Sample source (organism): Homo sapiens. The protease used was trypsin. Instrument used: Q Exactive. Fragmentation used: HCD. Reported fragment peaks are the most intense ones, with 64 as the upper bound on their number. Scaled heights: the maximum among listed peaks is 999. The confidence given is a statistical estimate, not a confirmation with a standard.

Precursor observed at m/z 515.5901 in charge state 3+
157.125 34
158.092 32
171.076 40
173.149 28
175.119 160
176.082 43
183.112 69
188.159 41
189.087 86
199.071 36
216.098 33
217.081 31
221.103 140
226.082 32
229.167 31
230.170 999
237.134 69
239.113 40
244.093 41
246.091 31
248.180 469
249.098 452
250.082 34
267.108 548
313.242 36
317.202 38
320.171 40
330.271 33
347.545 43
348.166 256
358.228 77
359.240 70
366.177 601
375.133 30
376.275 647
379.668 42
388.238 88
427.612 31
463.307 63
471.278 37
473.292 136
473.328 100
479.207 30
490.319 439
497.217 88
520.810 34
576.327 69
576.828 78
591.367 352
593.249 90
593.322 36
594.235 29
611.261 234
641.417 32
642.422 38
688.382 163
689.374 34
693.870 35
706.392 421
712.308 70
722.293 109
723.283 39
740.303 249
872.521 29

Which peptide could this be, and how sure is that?
EHVMNEVDTNK(tmt) (almost certain, 99%)

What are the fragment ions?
{"189.087": "DT-CO internal", "199.071": "DT-H2O internal", "216.098": "TN internal", "217.081": "DT internal", "226.082": "NE-H2O internal", "230.170": "tag ion", "237.134": "HV internal", "239.113": "a_2", "244.093": "NE internal", "246.091": "MN internal", "249.098": "b_2-H2O", "267.108": "b_2", "348.166": "b_3-H2O", "366.177": "b_3", "375.133": "MNE internal", "376.275": "y_1", "473.292": "y_2-NH3", "479.207": "b_4-H2O", "490.319": "y_2", "497.217": "b_4", "591.367": "y_3", "593.249": "b_5-H2O", "594.235": "b_5-NH3", "611.261": "b_5", "688.382": "y_4-H2O", "706.392": "y_4", "712.308": "a_6", "722.293": "b_6-H2O", "723.283": "b_6-NH3", "740.303": "b_6"}

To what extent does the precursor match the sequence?
Computed m/z 515.5907, giving -1.2 ppm error.

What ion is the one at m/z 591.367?
Assignment for m/z 591.367: y_3, i.e. the last 3 residues (TNK), charge 1+.

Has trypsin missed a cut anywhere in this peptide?
No.